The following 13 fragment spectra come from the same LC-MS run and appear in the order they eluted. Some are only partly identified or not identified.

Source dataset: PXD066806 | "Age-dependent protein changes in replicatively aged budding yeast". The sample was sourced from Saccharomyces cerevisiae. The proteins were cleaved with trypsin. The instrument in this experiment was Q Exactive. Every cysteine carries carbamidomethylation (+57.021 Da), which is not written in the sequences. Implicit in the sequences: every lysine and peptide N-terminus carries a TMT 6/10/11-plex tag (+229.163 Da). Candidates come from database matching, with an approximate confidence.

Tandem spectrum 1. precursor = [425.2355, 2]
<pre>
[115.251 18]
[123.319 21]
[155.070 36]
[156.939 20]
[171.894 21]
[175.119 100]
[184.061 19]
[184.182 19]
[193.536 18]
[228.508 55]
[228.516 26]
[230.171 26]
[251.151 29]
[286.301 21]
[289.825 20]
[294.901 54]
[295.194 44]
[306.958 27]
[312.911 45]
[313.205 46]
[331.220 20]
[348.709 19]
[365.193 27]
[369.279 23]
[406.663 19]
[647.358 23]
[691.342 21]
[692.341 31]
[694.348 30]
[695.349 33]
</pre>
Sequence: none found

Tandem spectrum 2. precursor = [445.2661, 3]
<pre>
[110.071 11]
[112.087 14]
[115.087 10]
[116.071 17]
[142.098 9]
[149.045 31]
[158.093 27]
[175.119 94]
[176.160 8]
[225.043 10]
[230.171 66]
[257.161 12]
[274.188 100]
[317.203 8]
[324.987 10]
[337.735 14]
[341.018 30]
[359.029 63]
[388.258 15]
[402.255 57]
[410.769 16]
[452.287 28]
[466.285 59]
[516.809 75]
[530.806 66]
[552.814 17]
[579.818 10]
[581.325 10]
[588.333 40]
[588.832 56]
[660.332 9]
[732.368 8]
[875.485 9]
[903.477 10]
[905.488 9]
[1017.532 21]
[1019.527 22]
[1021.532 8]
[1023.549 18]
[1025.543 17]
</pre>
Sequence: SKEQEVR, probability 95%
Peak assignments: 112.087 [imm R-17]; 158.093 [y1-17]; 175.119 [y1]; 230.171 [intact tag]; 257.161 [y2-17]; 274.188 [y2]; 317.203 [b1]; 337.735 [b2^2]; 402.255 [b3^2]; 466.285 [b4^2]; 530.806 [b5^2]; 660.332 [y5]

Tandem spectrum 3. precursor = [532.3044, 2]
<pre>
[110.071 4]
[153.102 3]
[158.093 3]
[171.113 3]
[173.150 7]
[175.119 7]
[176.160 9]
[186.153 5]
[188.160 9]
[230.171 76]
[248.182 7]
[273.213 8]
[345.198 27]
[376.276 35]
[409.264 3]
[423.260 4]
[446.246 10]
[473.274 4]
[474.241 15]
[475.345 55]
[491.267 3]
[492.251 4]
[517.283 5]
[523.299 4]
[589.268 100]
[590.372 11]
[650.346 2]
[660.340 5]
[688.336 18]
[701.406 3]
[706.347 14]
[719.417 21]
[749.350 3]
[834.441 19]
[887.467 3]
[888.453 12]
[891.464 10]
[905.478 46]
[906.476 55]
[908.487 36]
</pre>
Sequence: unknown

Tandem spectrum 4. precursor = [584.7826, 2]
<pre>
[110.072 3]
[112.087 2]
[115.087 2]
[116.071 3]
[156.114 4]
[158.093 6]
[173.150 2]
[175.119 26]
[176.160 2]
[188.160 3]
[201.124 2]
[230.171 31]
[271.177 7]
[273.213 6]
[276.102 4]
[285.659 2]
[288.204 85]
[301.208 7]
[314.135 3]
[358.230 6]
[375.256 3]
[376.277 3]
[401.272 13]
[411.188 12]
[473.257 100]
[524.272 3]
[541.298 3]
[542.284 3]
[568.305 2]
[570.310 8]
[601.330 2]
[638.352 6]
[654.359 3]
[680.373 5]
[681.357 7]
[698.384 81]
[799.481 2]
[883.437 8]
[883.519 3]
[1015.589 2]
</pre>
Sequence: unassigned

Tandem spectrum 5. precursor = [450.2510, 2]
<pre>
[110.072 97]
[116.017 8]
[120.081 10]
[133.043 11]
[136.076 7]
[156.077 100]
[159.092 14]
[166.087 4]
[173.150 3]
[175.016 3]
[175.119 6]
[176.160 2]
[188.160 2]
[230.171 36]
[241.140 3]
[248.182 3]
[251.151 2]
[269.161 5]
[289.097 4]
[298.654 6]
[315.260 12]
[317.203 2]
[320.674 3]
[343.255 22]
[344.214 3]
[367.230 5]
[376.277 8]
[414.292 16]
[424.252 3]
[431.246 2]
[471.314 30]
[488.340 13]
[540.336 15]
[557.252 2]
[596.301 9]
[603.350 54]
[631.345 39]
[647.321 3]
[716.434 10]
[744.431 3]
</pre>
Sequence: unassigned

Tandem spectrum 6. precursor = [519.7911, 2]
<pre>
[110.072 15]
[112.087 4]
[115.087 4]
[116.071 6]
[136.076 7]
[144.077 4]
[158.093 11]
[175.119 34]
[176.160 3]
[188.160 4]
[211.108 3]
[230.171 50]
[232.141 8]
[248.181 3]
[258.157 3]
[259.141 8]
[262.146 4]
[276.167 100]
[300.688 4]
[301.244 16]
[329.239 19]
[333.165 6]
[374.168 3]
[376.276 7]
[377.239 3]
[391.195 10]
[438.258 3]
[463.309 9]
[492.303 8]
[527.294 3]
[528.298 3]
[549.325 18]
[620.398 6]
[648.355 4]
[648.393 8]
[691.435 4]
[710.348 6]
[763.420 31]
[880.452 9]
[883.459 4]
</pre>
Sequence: no confident match

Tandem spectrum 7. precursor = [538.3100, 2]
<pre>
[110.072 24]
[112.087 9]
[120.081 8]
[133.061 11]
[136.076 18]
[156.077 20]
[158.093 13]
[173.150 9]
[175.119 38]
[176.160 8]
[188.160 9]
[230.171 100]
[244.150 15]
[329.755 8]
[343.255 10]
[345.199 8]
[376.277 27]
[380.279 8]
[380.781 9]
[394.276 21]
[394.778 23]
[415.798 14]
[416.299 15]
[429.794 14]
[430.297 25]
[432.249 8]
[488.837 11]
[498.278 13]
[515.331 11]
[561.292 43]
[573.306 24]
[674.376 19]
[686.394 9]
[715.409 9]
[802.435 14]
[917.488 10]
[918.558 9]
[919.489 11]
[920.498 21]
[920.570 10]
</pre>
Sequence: unknown

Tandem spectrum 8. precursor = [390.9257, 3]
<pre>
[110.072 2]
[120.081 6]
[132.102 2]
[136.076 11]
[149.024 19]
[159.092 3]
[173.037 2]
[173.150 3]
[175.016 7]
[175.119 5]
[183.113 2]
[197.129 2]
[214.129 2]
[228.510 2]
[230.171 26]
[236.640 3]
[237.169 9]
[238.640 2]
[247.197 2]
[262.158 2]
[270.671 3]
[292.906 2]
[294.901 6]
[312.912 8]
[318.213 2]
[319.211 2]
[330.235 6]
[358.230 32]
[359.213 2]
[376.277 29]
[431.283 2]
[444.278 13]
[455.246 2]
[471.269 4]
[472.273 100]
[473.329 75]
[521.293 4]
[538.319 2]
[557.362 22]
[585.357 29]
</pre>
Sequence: GQIGLPK, probability 20%; GQGILPK, probability 5%
Peak assignments, taking the likeliest candidate: 230.171 [intact tag]; 237.169 [y2^2]; 376.277 [y1]; 473.329 [y2]; 557.362 [a4]; 585.357 [b4]

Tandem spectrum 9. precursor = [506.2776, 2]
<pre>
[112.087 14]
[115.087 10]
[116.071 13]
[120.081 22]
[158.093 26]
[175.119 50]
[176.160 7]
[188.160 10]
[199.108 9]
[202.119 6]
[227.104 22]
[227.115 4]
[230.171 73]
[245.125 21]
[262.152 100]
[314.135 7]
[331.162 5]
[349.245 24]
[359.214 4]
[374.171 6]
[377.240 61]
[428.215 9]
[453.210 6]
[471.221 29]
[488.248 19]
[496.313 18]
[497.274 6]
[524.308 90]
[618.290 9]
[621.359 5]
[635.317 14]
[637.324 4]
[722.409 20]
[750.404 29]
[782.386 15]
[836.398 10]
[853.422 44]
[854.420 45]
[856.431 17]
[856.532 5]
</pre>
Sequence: unknown

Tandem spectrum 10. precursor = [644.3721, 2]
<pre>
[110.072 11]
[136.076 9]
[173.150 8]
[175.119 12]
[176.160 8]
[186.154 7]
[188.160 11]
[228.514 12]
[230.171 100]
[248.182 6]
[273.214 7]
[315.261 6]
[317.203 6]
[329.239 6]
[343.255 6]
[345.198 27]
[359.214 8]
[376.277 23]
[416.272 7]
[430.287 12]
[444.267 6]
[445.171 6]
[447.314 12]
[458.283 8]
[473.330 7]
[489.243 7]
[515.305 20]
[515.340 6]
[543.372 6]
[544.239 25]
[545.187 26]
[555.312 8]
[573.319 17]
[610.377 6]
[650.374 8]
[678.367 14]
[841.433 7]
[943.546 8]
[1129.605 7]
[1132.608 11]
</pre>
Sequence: DLGYYAK, probability 90%
Peak assignments: 136.076 [imm Y]; 230.171 [intact tag]; 317.203 [a1]; 345.198 [b1]; 376.277 [y1]; 430.287 [a2]; 447.314 [y2]; 458.283 [b2]; 515.305 [b3]; 610.377 [y3]; 650.374 [a4]; 678.367 [b4]; 841.433 [b5]; 943.546 [y6]

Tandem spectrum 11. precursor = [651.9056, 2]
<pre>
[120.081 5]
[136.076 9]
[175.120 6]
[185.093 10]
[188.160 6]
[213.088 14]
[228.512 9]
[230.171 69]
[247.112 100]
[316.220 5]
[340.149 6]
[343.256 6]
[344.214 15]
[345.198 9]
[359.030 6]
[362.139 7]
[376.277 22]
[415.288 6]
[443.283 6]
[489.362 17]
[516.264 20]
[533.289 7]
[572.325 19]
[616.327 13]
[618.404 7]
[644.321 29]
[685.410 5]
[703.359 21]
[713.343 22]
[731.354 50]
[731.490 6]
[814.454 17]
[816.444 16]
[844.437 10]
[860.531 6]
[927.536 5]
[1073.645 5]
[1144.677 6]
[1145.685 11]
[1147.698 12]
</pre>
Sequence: not identified

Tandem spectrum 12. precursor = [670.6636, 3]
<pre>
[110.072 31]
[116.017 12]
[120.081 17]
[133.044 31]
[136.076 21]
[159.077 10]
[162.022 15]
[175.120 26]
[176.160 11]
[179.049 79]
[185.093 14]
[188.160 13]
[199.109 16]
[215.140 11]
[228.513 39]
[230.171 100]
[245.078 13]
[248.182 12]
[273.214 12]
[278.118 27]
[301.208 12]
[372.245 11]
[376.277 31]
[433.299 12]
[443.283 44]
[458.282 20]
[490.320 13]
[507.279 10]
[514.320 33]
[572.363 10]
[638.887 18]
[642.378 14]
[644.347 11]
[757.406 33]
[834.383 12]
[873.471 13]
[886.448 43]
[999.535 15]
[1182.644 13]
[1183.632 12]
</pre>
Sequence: unknown

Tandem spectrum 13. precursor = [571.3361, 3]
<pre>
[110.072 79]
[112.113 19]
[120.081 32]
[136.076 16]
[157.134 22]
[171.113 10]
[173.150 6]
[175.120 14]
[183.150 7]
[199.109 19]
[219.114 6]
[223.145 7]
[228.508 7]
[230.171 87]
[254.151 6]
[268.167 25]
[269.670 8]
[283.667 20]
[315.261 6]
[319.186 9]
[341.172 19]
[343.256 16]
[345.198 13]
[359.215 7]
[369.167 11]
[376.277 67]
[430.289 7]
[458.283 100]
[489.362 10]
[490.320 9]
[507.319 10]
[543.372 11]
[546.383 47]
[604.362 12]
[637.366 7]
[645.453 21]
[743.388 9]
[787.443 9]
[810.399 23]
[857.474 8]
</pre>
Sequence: not identified